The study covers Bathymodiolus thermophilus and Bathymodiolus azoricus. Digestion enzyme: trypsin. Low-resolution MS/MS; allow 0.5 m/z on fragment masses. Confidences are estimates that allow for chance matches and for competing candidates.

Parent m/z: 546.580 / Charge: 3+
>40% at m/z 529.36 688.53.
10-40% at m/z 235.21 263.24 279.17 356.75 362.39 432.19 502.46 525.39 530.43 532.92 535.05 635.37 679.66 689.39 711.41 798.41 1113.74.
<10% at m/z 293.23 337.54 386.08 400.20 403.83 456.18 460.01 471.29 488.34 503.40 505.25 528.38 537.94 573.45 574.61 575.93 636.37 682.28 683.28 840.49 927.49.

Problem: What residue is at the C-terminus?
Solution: Lysine (K).

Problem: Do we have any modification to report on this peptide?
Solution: No modification to report.

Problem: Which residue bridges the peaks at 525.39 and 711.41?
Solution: Subtraction gives 186.02, which matches the residue mass of tryptophan (W) (186.08).

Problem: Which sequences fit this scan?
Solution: {"DFPQFYEWYSQK": "99%"}

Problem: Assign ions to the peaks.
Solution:
688.53,y10++
525.39,y4
711.41,y5
679.66,y10-H2O++
635.37,b5
362.39,y3
798.41,b6
502.46,y7++
235.21,a2
263.24,b2
575.93,y8++
840.49,y6
488.34,b4
927.49,b7
682.28,b10++
471.29,b4-NH3

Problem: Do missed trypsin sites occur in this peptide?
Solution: Zero missed sites.

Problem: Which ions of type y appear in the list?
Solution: y3, y4, y5, y6, y7, y8 and y10.

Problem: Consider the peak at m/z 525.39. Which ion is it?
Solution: Assignment for m/z 525.39: y4, i.e. the last 4 residues (YSQK), charge 1+.